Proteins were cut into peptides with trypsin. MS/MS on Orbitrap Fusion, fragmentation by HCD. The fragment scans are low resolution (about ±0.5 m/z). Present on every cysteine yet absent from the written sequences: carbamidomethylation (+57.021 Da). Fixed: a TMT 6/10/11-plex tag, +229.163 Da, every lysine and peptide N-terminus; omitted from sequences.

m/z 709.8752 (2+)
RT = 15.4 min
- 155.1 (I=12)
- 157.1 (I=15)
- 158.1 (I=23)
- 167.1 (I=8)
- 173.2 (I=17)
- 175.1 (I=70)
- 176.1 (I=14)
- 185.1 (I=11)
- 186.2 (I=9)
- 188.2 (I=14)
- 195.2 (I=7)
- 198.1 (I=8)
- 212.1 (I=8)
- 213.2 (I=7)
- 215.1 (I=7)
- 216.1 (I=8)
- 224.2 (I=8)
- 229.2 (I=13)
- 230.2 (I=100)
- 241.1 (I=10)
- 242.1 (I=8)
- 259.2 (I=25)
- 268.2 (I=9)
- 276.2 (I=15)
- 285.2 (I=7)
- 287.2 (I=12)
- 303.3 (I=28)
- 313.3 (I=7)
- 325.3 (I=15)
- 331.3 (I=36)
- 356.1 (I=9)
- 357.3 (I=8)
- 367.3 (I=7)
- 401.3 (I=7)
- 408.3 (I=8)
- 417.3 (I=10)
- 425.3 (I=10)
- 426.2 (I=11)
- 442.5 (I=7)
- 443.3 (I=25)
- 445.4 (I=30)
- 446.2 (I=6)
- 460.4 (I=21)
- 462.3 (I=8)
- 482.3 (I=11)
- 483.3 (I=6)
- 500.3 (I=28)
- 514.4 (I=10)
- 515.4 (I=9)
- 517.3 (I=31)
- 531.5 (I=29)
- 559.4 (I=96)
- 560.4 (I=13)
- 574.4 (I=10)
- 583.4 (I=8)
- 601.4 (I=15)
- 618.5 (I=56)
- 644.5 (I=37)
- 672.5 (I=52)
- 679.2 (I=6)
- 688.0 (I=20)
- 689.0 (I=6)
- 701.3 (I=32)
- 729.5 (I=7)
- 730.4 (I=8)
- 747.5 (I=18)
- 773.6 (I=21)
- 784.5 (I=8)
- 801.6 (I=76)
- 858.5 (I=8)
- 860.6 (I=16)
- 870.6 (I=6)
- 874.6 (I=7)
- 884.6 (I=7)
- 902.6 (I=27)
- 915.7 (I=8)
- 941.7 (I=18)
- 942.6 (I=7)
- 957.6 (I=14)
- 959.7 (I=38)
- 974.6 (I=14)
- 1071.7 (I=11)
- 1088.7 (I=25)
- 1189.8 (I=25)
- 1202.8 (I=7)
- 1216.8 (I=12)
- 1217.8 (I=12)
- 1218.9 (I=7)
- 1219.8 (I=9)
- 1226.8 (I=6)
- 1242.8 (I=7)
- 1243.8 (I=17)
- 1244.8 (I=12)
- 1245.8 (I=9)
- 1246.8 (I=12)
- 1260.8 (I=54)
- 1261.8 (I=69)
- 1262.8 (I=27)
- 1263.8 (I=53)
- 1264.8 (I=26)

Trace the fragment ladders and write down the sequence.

Precursor m/z 709.8752, charge 2+, neutral mass 1417.736 Da.

y ladder (C-terminus first), start = water + proton (19.018):
y1 175.1: +156.1 = R
y2 276.2: +101.1 = T
y4 460.4: +184.2 = a gap consistent with A + L/I, or P + S
y5 517.3: +56.9 = G
y6 618.5: +101.2 = T
y7 747.5: +129.0 = E
y8 860.6: +113.1 = L/I
y9 974.6: +114.0 = N
y10 1088.7: +114.1 = N
From: last y ion; to: whole peptide (MH+); difference: 330.0 = T with the terminal +229.16

Here is the b series, read from the N-terminus and starting from a proton (1.007):
b1 331.3: +330.3 = T with the terminal +229.16
b2 445.4: +114.1 = N
b3 559.4: +114.0 = N
b4 672.5: +113.1 = L/I
b5 801.6: +129.1 = E
b6 902.6: +101.0 = T
b7 959.7: +57.1 = G

The steps fix TNNLETG[184.2 Da]TR, where a mass stands for residues that they leave open. Mass does not tell L from I, so L stands for either.

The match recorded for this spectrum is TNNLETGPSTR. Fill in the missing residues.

PS accounts for the 184.2 gap (calc. 184.085).
Whole peptide: calculated 1417.736 Da, measured 1417.736.

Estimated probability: 0.99
Peaks accounted for:
y(1): 175.1
y(2): 276.2
y(4): 460.4
y(5): 517.3
y(6): 618.5
y(7): 747.5
y(8): 860.6
y(9): 974.6
y(10): 1088.7
b(1): 331.3
b(2): 445.4
b(3): 559.4
b(4): 672.5
b(5): 801.6
b(6): 902.6
b(7): 959.7
y(1)-H2O: 157.1
y(4)-H2O: 442.5
y(4)-NH3: 443.3
y(5)-NH3: 500.3
y(6)-NH3: 601.4
y(7)-H2O: 729.5
y(7)-NH3: 730.4
y(9)-NH3: 957.6
y(10)-NH3: 1071.7
b(5)-NH3: 784.5
b(6)-H2O: 884.6
b(7)-H2O: 941.7
b(10)-H2O: 1226.8
a(1): 303.3
a(3): 531.5
a(4): 644.5
a(5): 773.6
a(6): 874.6
a(10): 1216.8
y(2)-NH3 or y(5)++: 259.2
prec-H2O++: 701.3
b(2) 13C: 446.2
b(3) 13C: 560.4